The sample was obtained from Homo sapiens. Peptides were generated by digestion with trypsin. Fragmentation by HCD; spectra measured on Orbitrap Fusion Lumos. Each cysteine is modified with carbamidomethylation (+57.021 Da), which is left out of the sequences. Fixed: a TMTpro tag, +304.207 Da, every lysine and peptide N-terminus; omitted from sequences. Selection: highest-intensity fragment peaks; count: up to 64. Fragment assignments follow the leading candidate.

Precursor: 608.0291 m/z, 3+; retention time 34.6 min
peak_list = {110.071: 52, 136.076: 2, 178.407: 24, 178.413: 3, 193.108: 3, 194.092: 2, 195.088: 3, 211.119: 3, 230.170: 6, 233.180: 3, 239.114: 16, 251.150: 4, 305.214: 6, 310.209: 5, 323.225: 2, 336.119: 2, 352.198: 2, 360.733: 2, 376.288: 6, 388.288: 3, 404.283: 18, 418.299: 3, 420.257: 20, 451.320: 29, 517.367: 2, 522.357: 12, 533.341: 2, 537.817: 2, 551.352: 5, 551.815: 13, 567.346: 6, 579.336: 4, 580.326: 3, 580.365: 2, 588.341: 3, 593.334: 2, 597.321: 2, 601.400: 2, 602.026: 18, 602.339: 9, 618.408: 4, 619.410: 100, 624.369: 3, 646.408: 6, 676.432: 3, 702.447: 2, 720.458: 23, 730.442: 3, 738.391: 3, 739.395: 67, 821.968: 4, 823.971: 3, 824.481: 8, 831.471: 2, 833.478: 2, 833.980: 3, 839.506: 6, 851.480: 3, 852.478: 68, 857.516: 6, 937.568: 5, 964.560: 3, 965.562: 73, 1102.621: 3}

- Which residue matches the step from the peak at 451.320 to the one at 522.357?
  The match is alanine (A): gap 71.037, residue mass 71.037.

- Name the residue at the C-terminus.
  Lysine, K.

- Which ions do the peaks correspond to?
  619.410 is y3; 965.562 is b6; 852.478 is b5; 739.395 is b4; 110.071 is Imm-H; 451.320 is y1; 720.458 is y4; 420.257 is y5-H2O++; 404.283 is b1; 602.026 is precursor-H2O+++; 239.114 is HT internal; 551.815 is b7++; 522.357 is y2; 602.339 is b8++; 824.481 is a5; 857.516 is y5; 376.288 is a1; 305.214 is intact tag; 839.506 is y5-H2O; 567.346 is b2; 937.568 is a6; 310.209 is y3++; 251.150 is IH internal; 211.119 is HT-CO internal; 1102.621 is b7; 624.369 is b3; 702.447 is y4-H2O; 336.119 is YGD internal; 352.198 is IHT internal; 533.341 is y7-H2O++; 593.334 is b8-H2O++; 360.733 is y4++; 136.076 is Imm-Y; 601.400 is y3-H2O

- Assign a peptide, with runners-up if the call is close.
  1. VYGDIIHTPAK | 0.99

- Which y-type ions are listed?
  y1, y2, y3, y4 and y5.

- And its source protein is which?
  Succinate-semialdehyde dehydrogenase, mitochondrial (ALDH5A1, P51649), residues 174 to 184.